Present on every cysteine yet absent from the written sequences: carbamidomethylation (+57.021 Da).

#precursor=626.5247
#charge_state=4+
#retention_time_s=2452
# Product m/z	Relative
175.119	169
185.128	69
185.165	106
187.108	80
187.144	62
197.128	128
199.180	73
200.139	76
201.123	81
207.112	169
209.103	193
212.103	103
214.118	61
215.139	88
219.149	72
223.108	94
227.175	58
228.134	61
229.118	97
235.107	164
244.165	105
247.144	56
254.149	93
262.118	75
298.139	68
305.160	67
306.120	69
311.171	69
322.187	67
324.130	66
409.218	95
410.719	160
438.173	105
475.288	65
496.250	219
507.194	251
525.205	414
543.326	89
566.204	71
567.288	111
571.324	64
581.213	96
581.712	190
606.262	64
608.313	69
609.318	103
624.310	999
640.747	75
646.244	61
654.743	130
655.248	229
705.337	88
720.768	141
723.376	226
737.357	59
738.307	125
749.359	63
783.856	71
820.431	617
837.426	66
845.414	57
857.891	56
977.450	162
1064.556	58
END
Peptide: HADNSVNIQEFMIMPVGASSFR with an iron(III) ion in place of three protons (+52.911 Da); the site is not settled, 90%
Source protein: Enolase (eno, A3DBQ5)
Residues: 158-179
Organism: Acetivibrio thermocellus
Fragment assignments: {"175.119": "y1", "187.108": "int(SV)", "197.128": "int(PV)", "200.139": "int(NI-CO)", "207.112": "int(SF-CO)", "209.103": "b2", "214.118": "int(VN)", "228.134": "int(NI)", "235.107": "int(SF)", "254.149": "int(PVG)", "305.160": "y2-NH3", "306.120": "b3-H2O", "322.187": "y2", "324.130": "b3", "409.218": "y3", "410.719": "y8++", "438.173": "b4", "496.250": "y4", "507.194": "b5-H2O", "525.205": "b5", "567.288": "y5", "581.213": "b10++", "606.262": "b6-H2O", "624.310": "y6", "654.743": "b11++", "723.376": "y7", "820.431": "y8", "1064.556": "y10"}

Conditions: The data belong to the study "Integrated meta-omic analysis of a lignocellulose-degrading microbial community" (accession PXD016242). The sample: organism: SEM1b microbial consortium (Ruminiclostridium thermocellum, Coprothermobacter proteolyticus, Methanothermobacter thermautotrophicus and others); material: cells from culture; medium: spruce cellulose medium; time: 18 h. The proteins had been digested by trypsin. The fragmentation method was HCD, and the measurements were made on Q Exactive.